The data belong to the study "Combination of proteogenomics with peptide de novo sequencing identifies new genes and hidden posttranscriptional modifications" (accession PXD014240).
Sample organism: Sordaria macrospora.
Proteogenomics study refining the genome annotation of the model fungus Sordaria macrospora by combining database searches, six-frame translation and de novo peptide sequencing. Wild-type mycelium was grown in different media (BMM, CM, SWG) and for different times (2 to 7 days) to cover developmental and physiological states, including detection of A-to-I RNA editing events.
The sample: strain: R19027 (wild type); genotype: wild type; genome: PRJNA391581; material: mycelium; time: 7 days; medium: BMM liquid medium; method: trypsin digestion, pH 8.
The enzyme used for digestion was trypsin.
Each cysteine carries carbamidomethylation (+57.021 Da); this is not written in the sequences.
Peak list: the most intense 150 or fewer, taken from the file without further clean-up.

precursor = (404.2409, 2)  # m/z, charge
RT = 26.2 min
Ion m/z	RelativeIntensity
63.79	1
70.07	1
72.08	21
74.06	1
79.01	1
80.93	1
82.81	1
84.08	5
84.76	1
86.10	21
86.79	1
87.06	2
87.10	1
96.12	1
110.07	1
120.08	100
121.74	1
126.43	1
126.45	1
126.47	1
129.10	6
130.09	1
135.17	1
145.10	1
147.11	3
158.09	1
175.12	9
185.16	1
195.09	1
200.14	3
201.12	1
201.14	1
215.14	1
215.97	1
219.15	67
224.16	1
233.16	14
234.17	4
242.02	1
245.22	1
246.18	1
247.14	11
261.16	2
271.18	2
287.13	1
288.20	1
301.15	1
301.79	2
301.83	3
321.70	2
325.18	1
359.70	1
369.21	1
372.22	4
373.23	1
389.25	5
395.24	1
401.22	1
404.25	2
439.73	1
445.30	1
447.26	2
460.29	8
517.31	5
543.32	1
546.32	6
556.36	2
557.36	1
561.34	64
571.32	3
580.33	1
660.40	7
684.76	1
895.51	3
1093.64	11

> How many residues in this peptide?
A total of 7 residues.

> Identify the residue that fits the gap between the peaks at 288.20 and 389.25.
Gap of 101.05 observed, consistent with residue mass 101.05 for threonine (T).

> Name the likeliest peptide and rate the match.
FVTATLR
Certainty: confident

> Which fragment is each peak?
[(175.12, "y1"), (288.20, "y2"), (389.25, "y3"), (460.29, "y4"), (561.34, "y5"), (660.40, "y6"), (247.14, "b2"), (158.09, "y1-NH3"), (271.18, "y2-NH3"), (372.22, "y3-NH3"), (543.32, "y5-H2O"), (321.70, "y6-H2O++"), (401.22, "b4-H2O"), (219.15, "a2"), (395.24, "p-H2O++"), (201.12, "internal VT"), (215.14, "internal TL"), (72.08, "immonium V"), (74.06, "immonium T"), (86.10, "immonium L/I"), (120.08, "immonium F"), (87.10, "immonium L/I isotope"), (373.23, "y3-NH3 isotope")]

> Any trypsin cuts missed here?
Zero.

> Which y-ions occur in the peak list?
y1, y2, y3, y4, y5 and y6.

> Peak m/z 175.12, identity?
m/z 175.12 is identified as y1, representing the last residue (R), charge 1+.